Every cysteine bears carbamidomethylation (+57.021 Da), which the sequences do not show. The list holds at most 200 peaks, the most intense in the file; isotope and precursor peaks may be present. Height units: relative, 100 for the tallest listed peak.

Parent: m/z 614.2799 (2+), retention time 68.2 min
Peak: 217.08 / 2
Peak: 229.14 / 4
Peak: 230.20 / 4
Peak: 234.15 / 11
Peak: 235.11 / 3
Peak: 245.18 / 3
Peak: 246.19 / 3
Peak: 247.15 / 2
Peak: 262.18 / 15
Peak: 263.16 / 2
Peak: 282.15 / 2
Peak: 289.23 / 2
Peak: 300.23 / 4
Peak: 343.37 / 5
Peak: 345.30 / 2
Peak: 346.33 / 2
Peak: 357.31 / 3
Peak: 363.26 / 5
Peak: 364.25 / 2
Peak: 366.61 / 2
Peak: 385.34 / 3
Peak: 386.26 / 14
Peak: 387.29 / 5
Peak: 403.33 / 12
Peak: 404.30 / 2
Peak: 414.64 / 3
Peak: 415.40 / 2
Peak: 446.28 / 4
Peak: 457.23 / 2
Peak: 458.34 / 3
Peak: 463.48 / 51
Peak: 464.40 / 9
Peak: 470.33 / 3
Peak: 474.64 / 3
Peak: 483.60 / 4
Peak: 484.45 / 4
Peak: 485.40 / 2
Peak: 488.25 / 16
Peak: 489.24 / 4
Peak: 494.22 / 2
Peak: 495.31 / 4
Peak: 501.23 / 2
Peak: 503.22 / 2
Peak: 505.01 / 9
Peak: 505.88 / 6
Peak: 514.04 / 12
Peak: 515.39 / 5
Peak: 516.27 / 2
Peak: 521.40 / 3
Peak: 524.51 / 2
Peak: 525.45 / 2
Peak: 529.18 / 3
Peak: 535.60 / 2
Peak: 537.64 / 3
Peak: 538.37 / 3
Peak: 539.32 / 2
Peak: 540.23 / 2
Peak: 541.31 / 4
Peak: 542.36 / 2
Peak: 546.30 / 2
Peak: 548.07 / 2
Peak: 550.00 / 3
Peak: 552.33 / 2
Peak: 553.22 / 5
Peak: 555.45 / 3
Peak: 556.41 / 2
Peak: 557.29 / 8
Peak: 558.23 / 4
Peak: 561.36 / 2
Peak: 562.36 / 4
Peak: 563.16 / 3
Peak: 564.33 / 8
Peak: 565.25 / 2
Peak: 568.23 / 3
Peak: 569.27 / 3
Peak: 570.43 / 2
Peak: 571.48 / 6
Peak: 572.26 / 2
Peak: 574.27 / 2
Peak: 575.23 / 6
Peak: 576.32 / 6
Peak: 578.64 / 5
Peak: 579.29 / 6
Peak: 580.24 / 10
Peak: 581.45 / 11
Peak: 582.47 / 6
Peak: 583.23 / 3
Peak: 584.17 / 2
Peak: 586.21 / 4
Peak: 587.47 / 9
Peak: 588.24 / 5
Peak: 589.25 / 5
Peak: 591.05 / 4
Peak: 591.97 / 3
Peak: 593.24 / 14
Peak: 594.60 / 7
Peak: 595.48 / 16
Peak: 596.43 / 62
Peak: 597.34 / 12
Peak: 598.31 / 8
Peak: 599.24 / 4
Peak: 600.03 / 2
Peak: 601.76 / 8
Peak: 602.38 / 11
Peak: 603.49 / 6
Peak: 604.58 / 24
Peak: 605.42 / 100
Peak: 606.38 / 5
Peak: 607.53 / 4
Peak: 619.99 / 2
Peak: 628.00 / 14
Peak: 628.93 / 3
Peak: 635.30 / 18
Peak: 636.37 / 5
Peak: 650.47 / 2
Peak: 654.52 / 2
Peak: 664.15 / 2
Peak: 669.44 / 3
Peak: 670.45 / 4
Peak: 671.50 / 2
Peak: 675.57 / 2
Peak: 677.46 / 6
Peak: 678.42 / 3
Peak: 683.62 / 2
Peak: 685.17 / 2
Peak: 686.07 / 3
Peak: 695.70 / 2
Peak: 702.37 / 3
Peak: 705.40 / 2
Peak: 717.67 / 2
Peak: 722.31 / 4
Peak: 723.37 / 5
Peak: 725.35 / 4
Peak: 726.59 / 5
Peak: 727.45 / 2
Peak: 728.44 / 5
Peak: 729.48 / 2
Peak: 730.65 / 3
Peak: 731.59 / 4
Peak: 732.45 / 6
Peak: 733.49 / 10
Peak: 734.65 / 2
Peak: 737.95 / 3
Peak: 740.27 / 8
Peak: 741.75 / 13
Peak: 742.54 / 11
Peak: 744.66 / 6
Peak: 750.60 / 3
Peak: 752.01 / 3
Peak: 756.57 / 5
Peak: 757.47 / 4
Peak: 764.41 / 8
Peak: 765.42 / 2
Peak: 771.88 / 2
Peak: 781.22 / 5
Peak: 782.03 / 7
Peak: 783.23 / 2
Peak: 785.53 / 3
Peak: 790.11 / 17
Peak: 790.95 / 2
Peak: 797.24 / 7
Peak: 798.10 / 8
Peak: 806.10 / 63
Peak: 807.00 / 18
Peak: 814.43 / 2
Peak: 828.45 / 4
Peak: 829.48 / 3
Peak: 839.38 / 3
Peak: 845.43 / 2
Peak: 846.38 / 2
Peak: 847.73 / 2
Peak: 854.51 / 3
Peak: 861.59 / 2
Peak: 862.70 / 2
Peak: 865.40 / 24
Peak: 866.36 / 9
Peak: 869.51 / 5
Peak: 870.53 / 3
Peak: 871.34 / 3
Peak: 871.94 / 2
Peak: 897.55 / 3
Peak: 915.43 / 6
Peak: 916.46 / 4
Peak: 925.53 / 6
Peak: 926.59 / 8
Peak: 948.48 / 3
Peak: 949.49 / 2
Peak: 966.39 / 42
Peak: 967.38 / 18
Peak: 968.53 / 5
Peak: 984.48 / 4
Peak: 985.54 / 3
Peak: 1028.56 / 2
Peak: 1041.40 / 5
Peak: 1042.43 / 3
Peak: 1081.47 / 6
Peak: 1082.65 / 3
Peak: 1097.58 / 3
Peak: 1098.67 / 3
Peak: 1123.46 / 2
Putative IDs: {"NFTTEFPEDK": "confident"}
Modified residues: none
Precursor error: -0.2 ppm
Intensity explained: 23%
Bond coverage: 5 of 9
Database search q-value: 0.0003
Neutral mass: 1226.545 Da
Labelled peaks: a2 at 234.15, y2 or b2 at 262.18, b3 at 363.26, y4 at 488.25, y4 isotope at 489.24, b5-H2O at 575.23, b5 at 593.24, precursor-H2O++ at 605.42, y5 at 635.30, y5 isotope at 636.37, b6-H2O at 722.31, y6 at 764.41, y6 isotope at 765.42, y7 at 865.40, y7 isotope at 866.36, y8 or b8 at 966.39, b9 at 1081.47, b9 isotope at 1082.65

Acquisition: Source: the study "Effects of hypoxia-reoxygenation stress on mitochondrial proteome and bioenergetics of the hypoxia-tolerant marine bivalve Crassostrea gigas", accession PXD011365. Organism(s): Magallana gigas. Experimental condition: material: gill mitochondria; extract: phosphoprotein-enriched mitochondrial proteins. The proteins underwent trypsin digestion. Dissociation method: CID. Expect fragment mass errors of up to 0.5 m/z.